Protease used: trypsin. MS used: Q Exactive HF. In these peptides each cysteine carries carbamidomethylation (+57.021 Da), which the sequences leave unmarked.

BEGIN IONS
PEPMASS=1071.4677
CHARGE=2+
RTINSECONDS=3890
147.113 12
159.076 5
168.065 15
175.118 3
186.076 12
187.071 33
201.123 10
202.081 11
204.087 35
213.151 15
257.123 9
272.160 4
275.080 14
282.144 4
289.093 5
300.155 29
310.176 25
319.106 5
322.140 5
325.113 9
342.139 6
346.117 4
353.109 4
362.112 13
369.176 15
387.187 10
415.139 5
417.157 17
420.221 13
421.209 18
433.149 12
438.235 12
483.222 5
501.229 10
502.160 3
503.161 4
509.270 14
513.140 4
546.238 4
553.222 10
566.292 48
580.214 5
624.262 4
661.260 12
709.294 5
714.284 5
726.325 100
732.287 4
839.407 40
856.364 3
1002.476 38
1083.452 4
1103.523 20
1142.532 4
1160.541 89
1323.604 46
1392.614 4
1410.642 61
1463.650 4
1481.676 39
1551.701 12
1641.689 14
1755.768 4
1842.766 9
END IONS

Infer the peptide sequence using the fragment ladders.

Precursor: m/z 1071.4677; charge: 2+; neutral mass: 2140.921 Da.

Reading from the C-terminal end, the y series starts at water plus a proton (19.018):
y1 147.113: +128.095 = K
y2 310.176: +163.063 = Y
y3 438.235: +128.059 = Q
y4 509.270: +71.035 = A
y5 566.292: +57.022 = G
y6 726.325: +160.033 = C(+57.02)
y7 839.407: +113.082 = L/I
y8 1002.476: +163.069 = Y
y9 1103.523: +101.047 = T
y10 1160.541: +57.018 = G
y11 1323.604: +163.063 = Y
y12 1410.642: +87.038 = S
y13 1481.676: +71.034 = A
y14 1641.689: +160.013 = C(+57.02)
y16 1842.766: +201.077 = possibly N + S
The gap from the last y ion to the whole peptide (MH+) is 299.16, which corresponds to possibly L/I + W

b series | from N-terminus | start H+ (1.007):
b? 187.071: +186.064 = possibly W, or A + D, or E + G
b? 300.155: +113.084 = L/I
b? 387.187: +87.032 = S
b? 501.229: +114.042 = N
b? 661.260: +160.031 = C(+57.02)

Result: [gap 186.064]LSNCASYGTYLCGAQYK, incomplete where a mass is shown. Read L as L or I.

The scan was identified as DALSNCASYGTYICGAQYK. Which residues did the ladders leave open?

186.064 = DA (calculated 186.064)
The peptide's calculated mass is 2140.919 Da.

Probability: 99%
Peak assignments: 147.113 y1; 310.176 y2; 438.235 y3; 509.270 y4; 566.292 y5; 726.325 y6; 839.407 y7; 1002.476 y8; 1103.523 y9; 1160.541 y10; 1323.604 y11; 1410.642 y12; 1481.676 y13; 1641.689 y14; 1842.766 y16; 187.071 b2; 300.155 b3; 387.187 b4; 501.229 b5; 661.260 b6; 420.221 y3-H2O; 421.209 y3-NH3; 709.294 y6-NH3; 1142.532 y10-H2O; 1392.614 y12-H2O; 1463.650 y13-H2O; 282.144 b3-H2O; 369.176 b4-H2O; 483.222 b5-H2O; 714.284 b7-H2O; 159.076 a2; 272.160 a3; 201.123 internal-LS; 202.081 internal-SN; 257.123 internal-GAQ; 275.080 internal-NC; 319.106 internal-CAS; 322.140 internal-ASY; 346.117 internal-NCA; 362.112 internal-SNC; 417.157 internal-CGAQ; 433.149 internal-SNCA